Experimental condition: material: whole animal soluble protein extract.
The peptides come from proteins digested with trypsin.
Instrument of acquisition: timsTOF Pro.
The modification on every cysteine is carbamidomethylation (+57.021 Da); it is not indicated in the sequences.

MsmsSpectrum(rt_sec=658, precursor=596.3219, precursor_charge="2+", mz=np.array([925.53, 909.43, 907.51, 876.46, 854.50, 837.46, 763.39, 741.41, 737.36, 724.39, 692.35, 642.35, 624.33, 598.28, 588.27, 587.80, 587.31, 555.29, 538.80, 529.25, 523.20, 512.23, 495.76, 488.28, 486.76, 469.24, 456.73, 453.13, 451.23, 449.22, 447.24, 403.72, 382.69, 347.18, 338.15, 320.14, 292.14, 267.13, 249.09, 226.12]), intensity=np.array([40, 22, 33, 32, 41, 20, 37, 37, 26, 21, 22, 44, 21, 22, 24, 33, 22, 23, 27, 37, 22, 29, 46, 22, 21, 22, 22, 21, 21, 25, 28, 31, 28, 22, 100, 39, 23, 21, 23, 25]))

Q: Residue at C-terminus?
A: Lysine, written K.

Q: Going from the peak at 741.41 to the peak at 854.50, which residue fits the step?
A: The gap amounts to 113.09; the matching residue is leucine or isoleucine (L/I) at residue mass 113.08.

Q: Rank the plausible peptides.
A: EHAIVIMNHK, confident, 99%

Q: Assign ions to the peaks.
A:
249.09,b2-H2O
320.14,b3-H2O
338.15,b3
451.23,b4
512.23,y4-NH3
529.25,y4
587.31,prec-H2O^2
587.80,prec-NH3^2
642.35,y5
724.39,y6-NH3
741.41,y6
837.46,y7-NH3
854.50,y7
925.53,y8

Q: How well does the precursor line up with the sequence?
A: Compared with the calculated m/z (596.3188), the error amounts to +5.2 ppm.

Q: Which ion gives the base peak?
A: The ion at m/z 338.15 is b3, corresponding to the first 3 residues (EHA), charge 1+.

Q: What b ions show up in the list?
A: b3 and b4.